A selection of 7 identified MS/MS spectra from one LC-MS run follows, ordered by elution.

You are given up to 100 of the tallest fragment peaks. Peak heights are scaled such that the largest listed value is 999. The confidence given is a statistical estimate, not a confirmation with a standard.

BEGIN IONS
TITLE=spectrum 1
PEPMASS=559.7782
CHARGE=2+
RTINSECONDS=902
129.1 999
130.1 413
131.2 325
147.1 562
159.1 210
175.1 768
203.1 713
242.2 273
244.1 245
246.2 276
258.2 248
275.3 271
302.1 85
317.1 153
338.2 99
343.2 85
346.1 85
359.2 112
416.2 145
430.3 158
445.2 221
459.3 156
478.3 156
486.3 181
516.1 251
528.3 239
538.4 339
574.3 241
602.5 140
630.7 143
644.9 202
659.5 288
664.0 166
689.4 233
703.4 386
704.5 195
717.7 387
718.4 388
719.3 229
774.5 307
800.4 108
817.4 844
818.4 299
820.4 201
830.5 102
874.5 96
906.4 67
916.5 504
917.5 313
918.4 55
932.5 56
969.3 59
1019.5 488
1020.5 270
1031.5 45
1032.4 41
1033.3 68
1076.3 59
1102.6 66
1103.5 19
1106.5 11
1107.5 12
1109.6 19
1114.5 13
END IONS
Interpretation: VCVNEEGIQK [90%]
Ions assigned: 129.1 [y1-H2O+], 147.1 [y1+], 175.1 [a2+], 203.1 [b2+], 258.2 [y2-NH3+], 275.3 [y2+], 302.1 [b3+], 416.2 [b4+], 445.2 [y4+], 574.3 [y5+], 703.4 [y6+], 704.5 [y6+ isotope], 800.4 [y7-NH3+], 817.4 [y7+], 818.4 [y7+ isotope], 916.5 [y8+], 917.5 [y8+ isotope], 1019.5 [y9+], 1020.5 [y9+ isotope]

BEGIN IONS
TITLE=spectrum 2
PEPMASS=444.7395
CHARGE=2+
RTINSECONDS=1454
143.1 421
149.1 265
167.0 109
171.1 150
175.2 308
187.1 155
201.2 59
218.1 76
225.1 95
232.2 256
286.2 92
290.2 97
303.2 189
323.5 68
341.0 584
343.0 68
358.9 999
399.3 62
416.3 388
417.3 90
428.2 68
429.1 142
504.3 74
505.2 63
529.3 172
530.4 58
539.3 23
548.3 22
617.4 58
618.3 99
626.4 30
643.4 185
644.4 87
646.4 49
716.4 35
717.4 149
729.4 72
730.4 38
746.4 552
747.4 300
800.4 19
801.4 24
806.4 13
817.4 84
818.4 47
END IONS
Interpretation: AACNLLQR [90%]
Ions assigned: 143.1 [b2+], 175.2 [y1+], 218.1 [a3+], 286.2 [y2-NH3+], 303.2 [y2+], 343.0 [b4-NH3+], 399.3 [y3-NH3+], 416.3 [y3+], 417.3 [y3+ isotope], 529.3 [y4+], 530.4 [y4+ isotope], 626.4 [y5-NH3+], 643.4 [y5+], 644.4 [y5+ isotope], 729.4 [y6-NH3+], 730.4 [y6-NH3+ isotope], 746.4 [y6+], 747.4 [y6+ isotope], 800.4 [y7-NH3+], 817.4 [y7+], 818.4 [y7+ isotope]

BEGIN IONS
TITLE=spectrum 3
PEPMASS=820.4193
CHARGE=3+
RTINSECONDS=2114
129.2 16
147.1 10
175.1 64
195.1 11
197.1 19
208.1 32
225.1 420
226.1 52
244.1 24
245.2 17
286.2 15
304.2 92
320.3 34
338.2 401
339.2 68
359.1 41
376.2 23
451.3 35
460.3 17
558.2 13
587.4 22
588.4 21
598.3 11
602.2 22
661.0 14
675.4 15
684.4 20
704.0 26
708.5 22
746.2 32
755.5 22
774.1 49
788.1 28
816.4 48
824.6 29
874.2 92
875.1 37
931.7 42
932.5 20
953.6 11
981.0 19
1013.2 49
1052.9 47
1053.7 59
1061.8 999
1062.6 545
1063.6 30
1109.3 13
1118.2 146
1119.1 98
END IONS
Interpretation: SHLPYDVTPEQALSHPEVQRR [99%]
Ions assigned: 175.1 [y1+], 225.1 [b2+], 320.3 [b3-H2O+], 338.2 [b3+], 774.1 [y13++], 824.6 [y14++], 874.2 [y15++], 931.7 [y16++], 1013.2 [y17++], 1061.8 [y18++], 1118.2 [y19++]

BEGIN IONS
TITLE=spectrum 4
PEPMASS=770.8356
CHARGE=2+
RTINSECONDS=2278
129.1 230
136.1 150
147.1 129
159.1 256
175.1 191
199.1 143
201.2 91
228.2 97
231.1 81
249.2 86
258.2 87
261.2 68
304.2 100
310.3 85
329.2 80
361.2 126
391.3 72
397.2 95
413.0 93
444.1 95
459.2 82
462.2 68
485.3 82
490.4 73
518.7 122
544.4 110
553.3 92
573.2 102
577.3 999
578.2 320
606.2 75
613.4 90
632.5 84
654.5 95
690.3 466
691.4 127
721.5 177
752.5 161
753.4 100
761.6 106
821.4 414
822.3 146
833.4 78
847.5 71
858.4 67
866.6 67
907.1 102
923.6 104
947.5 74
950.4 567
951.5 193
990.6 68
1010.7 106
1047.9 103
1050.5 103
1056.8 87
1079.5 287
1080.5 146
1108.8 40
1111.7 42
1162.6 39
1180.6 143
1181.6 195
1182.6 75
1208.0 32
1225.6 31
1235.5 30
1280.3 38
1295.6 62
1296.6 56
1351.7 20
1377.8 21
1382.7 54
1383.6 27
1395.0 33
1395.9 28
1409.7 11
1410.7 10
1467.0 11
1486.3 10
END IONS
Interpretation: ASSDTEEMLPCTTR [90%]
Ions assigned: 159.1 [b2+], 175.1 [y1+], 228.2 [b3-H2O+], 258.2 [y2-H2O+], 361.2 [b4+], 444.1 [b5-H2O+], 573.2 [b6-H2O+], 577.3 [y5+], 578.2 [y5+ isotope], 690.3 [y6+], 691.4 [y6+ isotope], 821.4 [y7+], 822.3 [y7+ isotope], 833.4 [b8-H2O+], 950.4 [y8+], 951.5 [y8+ isotope], 1079.5 [y9+], 1080.5 [y9+ isotope], 1162.6 [y10-H2O+], 1180.6 [y10+], 1295.6 [y11+], 1296.6 [y11+ isotope], 1382.7 [y12+], 1383.6 [y12+ isotope]

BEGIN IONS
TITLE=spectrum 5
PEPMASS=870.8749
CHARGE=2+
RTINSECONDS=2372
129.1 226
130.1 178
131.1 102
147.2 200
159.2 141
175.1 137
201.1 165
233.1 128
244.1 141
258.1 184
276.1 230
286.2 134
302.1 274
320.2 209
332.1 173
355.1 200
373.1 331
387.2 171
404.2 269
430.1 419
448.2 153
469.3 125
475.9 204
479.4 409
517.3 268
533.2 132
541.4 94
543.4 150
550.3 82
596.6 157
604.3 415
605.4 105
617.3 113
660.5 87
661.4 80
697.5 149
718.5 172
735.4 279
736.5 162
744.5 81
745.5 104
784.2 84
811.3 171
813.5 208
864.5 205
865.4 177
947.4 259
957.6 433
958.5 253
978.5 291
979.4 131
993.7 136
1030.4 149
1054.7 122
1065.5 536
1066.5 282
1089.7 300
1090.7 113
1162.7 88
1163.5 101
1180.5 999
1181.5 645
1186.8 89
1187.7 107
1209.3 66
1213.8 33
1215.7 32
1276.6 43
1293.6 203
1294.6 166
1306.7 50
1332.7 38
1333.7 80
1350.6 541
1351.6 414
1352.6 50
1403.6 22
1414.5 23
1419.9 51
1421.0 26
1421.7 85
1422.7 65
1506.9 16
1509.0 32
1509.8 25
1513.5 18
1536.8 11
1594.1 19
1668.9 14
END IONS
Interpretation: ECSAGLDSNEMSLQEK [90%]
Ions assigned: 129.1 [y1-H2O+], 147.2 [y1+], 233.1 [b2+], 258.1 [y2-H2O+], 276.1 [y2+], 302.1 [b3-H2O+], 320.2 [b3+], 373.1 [b4-H2O+], 387.2 [y3-NH3+], 404.2 [y3+], 430.1 [b5-H2O+], 448.2 [b5+], 517.3 [y4+], 533.2 [a6+ or y9++], 604.3 [y5+], 605.4 [y5+ isotope], 735.4 [y6+], 736.5 [y6+ isotope], 864.5 [y7+], 978.5 [y8+], 979.4 [y8+ isotope], 1065.5 [y9+], 1066.5 [y9+ isotope], 1163.5 [y10-NH3+], 1180.5 [y10+], 1181.5 [y10+ isotope], 1276.6 [y11-NH3+], 1293.6 [y11+], 1294.6 [y11+ isotope], 1332.7 [y12-H2O+], 1333.7 [y12-NH3+], 1350.6 [y12+], 1351.6 [y12+ isotope], 1403.6 [y13-H2O+], 1421.7 [y13+], 1422.7 [y13+ isotope]

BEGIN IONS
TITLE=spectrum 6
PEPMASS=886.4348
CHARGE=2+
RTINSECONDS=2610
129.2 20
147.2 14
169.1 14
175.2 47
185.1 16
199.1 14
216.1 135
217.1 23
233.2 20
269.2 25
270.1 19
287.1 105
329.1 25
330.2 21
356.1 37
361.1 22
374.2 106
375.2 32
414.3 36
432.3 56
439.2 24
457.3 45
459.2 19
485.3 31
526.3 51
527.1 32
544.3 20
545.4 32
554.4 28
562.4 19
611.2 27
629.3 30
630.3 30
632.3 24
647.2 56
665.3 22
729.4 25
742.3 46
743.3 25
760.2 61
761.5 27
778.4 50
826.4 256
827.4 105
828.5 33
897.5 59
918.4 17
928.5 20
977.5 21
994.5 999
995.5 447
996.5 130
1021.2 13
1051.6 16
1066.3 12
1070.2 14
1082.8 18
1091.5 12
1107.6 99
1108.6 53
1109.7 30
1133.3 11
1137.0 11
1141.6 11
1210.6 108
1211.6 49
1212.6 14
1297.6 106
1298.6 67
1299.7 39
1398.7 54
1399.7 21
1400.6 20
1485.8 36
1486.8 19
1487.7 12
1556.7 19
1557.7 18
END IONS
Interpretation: SQASTSCLPAPPAESVAR [90%]
Ions assigned: 175.2 [y1+], 216.1 [b2+], 269.2 [b3-H2O+], 287.1 [b3+], 356.1 [b4-H2O+], 374.2 [b4+], 375.2 [b4+ isotope], 414.3 [y4-H2O+], 432.3 [y4+], 457.3 [b5-H2O+], 554.4 [y11++], 632.3 [y6+], 647.2 [b7-H2O+], 665.3 [b7+], 729.4 [y7+], 760.2 [b8-H2O+], 778.4 [b8+], 826.4 [y8+], 827.4 [y8+ isotope], 897.5 [y9+], 928.5 [b10-H2O+], 977.5 [y10-NH3+], 994.5 [y10+], 995.5 [y10+ isotope], 1107.6 [y11+], 1108.6 [y11+ isotope], 1210.6 [y12+], 1297.6 [y13+], 1298.6 [y13+ isotope], 1398.7 [y14+], 1485.8 [y15+], 1486.8 [y15+ isotope]

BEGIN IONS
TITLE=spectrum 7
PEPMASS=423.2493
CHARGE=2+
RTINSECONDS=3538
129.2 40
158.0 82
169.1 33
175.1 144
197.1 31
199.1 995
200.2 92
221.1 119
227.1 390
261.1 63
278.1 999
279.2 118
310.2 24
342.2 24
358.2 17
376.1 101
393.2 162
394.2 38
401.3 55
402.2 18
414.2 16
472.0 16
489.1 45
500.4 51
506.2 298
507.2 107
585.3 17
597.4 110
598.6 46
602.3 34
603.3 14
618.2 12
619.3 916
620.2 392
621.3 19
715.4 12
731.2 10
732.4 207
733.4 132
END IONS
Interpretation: LLLLDCR [90%]
Ions assigned: 158.0 [y1-NH3+], 175.1 [y1+], 199.1 [a2+], 227.1 [b2+], 261.1 [y2-NH3+], 278.1 [y2+], 310.2 [y5++], 376.1 [y3-NH3+], 393.2 [y3+], 394.2 [y3+ isotope], 489.1 [y4-NH3+], 506.2 [y4+], 507.2 [y4+ isotope], 602.3 [y5-NH3+], 603.3 [y5-NH3+ isotope], 619.3 [y5+], 620.2 [y5+ isotope], 732.4 [y6+]

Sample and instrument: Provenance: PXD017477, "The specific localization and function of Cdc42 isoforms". The sample analysed here came from Homo sapiens. The study asks whether the two splice isoforms of CDC42, the ubiquitous (CDC42u) and the brain isoform (CDC42b), bind different partners. GFP-tagged constitutively active forms of each isoform, and a GFP-only control, were expressed in HEK cells and pulled down with GFP-Trap beads. Co-precipitated proteins were identified by LC-MS/MS with 4 replicates per condition. Digest: trypsin. The peptide ions were fragmented by HCD; the mass spectrometer was Orbitrap Fusion. MS2 resolution: low (0.5 m/z tolerance).